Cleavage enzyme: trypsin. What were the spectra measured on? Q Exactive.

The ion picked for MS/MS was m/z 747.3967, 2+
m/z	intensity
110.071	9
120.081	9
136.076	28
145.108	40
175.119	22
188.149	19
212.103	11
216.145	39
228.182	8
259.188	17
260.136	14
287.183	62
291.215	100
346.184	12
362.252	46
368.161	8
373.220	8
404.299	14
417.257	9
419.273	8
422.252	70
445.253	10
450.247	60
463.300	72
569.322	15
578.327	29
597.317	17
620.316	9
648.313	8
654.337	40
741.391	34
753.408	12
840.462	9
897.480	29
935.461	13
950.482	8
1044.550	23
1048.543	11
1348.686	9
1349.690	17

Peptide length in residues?
It contains 11 residues.

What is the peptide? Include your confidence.
[iTRAQ4plex]-AAYFGVYDTAK[iTRAQ4plex]
Certainty: 99%

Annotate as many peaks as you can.
y1	291.215
y2	362.252
y3	463.300
y4	578.327
y5	741.391
y6	840.462
y7	897.480
y8	1044.550
b1	216.145
b2	287.183
b3	450.247
b4	597.317
b5	654.337
b6	753.408
a1	188.149
a2	259.188
a3	422.252
a4	569.322
int. YFG	368.161
F immonium	120.081
Y immonium	136.076
cleaved tag	145.108

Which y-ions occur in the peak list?
y1, y2, y3, y4, y5, y6, y7 and y8.

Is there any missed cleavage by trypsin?
No missed cleavages.

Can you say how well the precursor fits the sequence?
Compared with the calculated m/z (747.3976), the error amounts to -1.1 ppm.

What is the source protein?
ADP/ATP translocase 1 (Slc25a4, P48962), residues 189 to 199.